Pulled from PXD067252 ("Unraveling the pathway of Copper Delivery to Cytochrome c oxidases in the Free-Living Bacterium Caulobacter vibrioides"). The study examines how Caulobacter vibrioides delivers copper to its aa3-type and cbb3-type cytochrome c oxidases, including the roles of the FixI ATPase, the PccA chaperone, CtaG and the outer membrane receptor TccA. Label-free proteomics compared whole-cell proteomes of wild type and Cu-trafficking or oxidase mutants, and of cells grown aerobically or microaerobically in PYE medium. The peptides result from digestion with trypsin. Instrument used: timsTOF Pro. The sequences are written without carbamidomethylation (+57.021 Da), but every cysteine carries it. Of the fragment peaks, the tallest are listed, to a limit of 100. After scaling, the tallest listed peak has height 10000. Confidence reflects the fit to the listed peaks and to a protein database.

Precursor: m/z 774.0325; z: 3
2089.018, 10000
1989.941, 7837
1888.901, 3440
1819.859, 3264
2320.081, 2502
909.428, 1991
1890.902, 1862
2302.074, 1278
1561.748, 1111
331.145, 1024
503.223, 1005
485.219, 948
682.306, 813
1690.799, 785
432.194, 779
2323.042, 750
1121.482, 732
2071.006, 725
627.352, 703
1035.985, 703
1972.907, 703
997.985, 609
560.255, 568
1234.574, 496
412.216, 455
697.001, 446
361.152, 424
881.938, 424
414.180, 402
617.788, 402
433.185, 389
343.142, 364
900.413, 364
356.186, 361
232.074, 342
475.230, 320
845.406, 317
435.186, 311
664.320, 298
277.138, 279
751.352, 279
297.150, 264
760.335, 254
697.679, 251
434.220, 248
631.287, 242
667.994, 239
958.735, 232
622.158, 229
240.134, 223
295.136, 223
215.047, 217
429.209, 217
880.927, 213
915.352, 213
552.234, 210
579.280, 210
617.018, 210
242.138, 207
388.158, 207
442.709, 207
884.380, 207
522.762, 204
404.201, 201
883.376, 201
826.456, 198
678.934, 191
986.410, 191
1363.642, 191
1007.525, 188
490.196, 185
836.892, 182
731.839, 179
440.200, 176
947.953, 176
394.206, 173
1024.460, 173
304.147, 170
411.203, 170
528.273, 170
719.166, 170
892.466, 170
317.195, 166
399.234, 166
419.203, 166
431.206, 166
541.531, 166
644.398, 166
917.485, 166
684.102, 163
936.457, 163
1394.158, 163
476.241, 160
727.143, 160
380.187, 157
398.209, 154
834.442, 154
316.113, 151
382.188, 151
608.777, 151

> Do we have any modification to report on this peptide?
No, there is none to report.

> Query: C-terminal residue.
Arginine (R)

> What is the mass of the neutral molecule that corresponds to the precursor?
2319.076 Da = 3 × (m/z − 1.00728).

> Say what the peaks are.
317.195: y3 +AAR
883.376: y8
1121.482: y10 +HT
1234.574: y11 +L
617.788: y11^2+
682.306: y12^2+ +E
731.839: y13^2+ +V
1561.748: y14 +V
845.406: y15^2+ +Q
880.927: y16^2+ +A
909.428: y17^2+ +G
1989.941: y19 +TA
2089.018: y20 +V
232.074: b2 +AC
331.145: b3 +V
432.194: b4 +T
503.223: b5 +A
560.255: b6 +G
631.287: b7 +A
1888.901: b18
433.185: y8-18^2+
552.234: y10-18^2+
608.777: y11-18^2+
836.892: y15-17^2+
900.413: y17-18^2+
936.457: y18-17^2+
1972.907: y19-17
2071.006: y20-18
414.180: b4-18
485.219: b5-18
2320.081: precursor
343.142: int CVT-18
361.152: int CVT
884.380: y8 isotope

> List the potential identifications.
#1 ACVTAGAQVVELHTGAYCDAAR | 99%